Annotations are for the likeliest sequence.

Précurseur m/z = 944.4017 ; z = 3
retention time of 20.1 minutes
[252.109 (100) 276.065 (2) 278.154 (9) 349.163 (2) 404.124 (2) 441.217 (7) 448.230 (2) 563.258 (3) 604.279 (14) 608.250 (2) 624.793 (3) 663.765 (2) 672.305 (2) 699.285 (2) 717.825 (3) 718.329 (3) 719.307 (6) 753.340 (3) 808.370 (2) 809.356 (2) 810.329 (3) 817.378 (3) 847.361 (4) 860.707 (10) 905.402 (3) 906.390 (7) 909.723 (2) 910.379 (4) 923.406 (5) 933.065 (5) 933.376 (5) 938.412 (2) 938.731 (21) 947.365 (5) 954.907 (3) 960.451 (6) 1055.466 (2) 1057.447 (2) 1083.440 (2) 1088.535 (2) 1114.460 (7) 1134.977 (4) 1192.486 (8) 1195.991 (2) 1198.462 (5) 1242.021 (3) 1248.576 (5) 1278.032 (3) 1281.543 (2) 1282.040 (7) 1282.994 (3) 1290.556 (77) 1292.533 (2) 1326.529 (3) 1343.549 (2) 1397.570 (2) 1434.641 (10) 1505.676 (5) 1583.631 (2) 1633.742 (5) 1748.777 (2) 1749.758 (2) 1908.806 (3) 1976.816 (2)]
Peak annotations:
278.154,y2
441.217,y3
604.279,y4
719.307,y5
847.361,y6
960.451,y7
1088.535,y8
1248.576,y9
624.793,y9^2
1434.641,y11
717.825,y11^2
1505.676,y12
753.340,y12^2
1633.742,y13
817.378,y13^2
1748.777,y14
1908.806,y15
954.907,y15^2
1134.977,y18^2
1192.486,y19^2
1242.021,y20^2
1290.556,y21^2
860.707,y21^3
252.109,b2
349.163,b3
448.230,b4
563.258,b5
810.329,b7
923.406,b8
1083.440,b9
1198.462,b10
1326.529,b11
663.765,b11^2
1397.570,b12
699.285,b12^2
1583.631,b14
1114.460,b19^2
1195.991,b20^2
808.370,y13-H2O^2
1281.543,y21-H2O^2
1282.040,y21-NH3^2
905.402,b8-H2O
906.390,b8-NH3
938.731,precursor-NH3^3
276.065,int DC(+57.02)
404.124,int C(+57.02)DQ
672.305,int PVDC(+57.02)SI
718.329,y11^2 M+1
Potential peptides: {"NHPVDC(+57.02)SIC(+57.02)DQAGEC(+57.02)KLQDYYMK": 0.99}
Monoisotopic mass: 2830.1819 Da
Error: +0.5 ppm
Matched intensity: 89%
Backbone bonds with an ion: 18 of 22
Organism: Myxococcus xanthus
Neutral mass: 2830.183 Da
Specificity: one end was not made by the enzyme
Residues whose order the peaks leave open: N1-H2, C6-S7, G13-E14, M22-K23

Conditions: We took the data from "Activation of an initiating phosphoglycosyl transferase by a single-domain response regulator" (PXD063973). Sample: Myxococcus xanthus DK 1622. Sample conditions: strain: DK1622 background; material: cells. Protein cleavage by trypsin. For these measurements the instrument was Orbitrap Exploris 480 and fragmentation was done by HCD.